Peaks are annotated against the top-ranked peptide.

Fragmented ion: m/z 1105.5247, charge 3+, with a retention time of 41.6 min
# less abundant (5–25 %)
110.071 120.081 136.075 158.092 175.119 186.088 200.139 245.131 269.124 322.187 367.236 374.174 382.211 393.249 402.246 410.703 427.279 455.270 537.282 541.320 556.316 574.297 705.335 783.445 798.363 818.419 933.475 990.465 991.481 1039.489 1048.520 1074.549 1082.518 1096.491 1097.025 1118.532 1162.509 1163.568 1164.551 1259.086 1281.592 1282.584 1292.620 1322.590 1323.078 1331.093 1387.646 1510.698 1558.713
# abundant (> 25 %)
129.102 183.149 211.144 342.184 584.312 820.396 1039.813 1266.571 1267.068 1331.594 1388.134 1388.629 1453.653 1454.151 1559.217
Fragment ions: 136.075 Imm-Y; 158.092 y1-NH3; 175.119 y1; 200.139 b2; 393.249 b4-NH3; 402.246 y3; 541.320 b5; 574.297 y5; 705.335 y6; 783.445 b7; 818.419 y7; 990.465 y9; 1118.532 y10; 1266.571 y23(2+); 1281.592 y11; 1322.590 y24-NH3(2+); 1331.093 y24(2+); 1387.646 y25(2+)
First choice: AKPIMLEPIMSVEASTPTDYQGDIMGDLNR with a sodium ion in place of a proton (+21.982 Da) (unlocalised) 40%
Precursor neutral mass: 3313.552 Da

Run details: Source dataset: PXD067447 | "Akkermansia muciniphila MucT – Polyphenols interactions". The specimen is from Akkermansia muciniphila ATCC BAA-835. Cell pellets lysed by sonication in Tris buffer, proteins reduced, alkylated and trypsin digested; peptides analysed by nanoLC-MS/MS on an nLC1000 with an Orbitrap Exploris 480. Protein cleavage by trypsin. The instrument in this experiment was Orbitrap Exploris 480; ions were fragmented by HCD.